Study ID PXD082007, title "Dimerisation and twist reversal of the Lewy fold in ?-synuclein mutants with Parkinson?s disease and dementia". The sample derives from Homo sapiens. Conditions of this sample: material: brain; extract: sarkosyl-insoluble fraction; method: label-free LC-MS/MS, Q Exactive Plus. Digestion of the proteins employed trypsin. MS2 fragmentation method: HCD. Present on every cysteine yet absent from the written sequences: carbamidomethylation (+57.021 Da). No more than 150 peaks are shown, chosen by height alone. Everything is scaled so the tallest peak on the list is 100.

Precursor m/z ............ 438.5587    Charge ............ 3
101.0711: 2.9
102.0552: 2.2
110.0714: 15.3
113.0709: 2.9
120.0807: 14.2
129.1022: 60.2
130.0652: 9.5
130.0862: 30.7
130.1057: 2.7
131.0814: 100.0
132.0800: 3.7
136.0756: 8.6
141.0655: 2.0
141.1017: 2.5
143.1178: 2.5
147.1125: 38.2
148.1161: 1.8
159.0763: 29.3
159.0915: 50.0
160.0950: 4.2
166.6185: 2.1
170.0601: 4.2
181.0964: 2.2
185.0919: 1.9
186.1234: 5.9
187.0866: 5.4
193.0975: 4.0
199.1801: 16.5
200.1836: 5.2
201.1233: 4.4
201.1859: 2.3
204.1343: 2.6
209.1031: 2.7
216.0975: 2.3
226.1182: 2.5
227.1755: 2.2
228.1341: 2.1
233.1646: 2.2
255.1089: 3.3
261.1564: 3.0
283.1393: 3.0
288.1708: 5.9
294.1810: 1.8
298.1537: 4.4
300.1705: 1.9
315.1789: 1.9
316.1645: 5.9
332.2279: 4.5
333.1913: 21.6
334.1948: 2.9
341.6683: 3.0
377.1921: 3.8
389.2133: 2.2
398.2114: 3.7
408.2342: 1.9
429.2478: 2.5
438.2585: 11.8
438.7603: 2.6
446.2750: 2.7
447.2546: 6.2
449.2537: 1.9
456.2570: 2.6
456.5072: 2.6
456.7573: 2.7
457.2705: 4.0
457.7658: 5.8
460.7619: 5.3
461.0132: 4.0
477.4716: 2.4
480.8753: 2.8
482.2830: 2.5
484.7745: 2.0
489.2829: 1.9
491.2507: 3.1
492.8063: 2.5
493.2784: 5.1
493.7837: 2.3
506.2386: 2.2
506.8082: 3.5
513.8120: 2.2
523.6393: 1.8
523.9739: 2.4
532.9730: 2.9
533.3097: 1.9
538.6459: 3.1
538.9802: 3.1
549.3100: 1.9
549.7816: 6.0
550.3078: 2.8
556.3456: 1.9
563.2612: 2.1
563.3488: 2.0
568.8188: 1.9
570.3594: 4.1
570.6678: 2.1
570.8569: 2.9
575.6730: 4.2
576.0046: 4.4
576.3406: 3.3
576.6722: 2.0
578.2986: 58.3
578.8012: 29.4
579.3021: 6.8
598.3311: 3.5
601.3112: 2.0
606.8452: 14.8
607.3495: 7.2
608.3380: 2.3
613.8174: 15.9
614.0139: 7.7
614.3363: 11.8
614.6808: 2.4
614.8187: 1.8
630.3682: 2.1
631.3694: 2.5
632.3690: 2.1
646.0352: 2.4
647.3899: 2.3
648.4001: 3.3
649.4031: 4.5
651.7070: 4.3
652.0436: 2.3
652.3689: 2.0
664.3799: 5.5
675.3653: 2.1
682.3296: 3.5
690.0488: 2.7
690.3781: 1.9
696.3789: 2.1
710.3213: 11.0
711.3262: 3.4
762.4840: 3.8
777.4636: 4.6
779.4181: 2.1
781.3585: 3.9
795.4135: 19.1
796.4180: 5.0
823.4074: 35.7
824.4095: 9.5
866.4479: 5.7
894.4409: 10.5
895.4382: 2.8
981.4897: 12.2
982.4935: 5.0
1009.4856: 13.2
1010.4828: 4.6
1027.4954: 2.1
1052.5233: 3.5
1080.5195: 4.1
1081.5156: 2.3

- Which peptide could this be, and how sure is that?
  SAGYREGFLWK - 0.99

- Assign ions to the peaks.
  131.0814: a2
129.1022: y1-H2O
578.2986: y9++
159.0915: immonium W
147.1125: y1
130.0862: y1-NH3
578.8012: y9++ M+1
159.0763: b2
333.1913: y2
613.8174: y10++
120.0807: immonium F
136.0756: immonium Y
579.3021: y9++ M+2
316.1645: y2-NH3
160.0950: immonium W M+1
377.1921: int(GYR)
334.1948: y2 M+1
446.2750: y3
130.1057: y1-H2O M+1
429.2478: y3-NH3
216.0975: b3
102.0552: immonium E
506.2386: int(GYRE)
141.0655: b2-H2O
300.1705: int(LW)
315.1789: y2-H2O
148.1161: y1 M+1

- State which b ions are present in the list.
  b2 and b3.

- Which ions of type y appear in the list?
  y1, y2, y3, y9 and y10.

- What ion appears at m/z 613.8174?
  It is y10++ at m/z 613.8174: the last 10 residues (AGYREGFLWK), charge 2+.

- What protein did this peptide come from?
  Arf-GAP with dual PH domain-containing protein 1 (ADAP1, O75689), residues 128 to 138.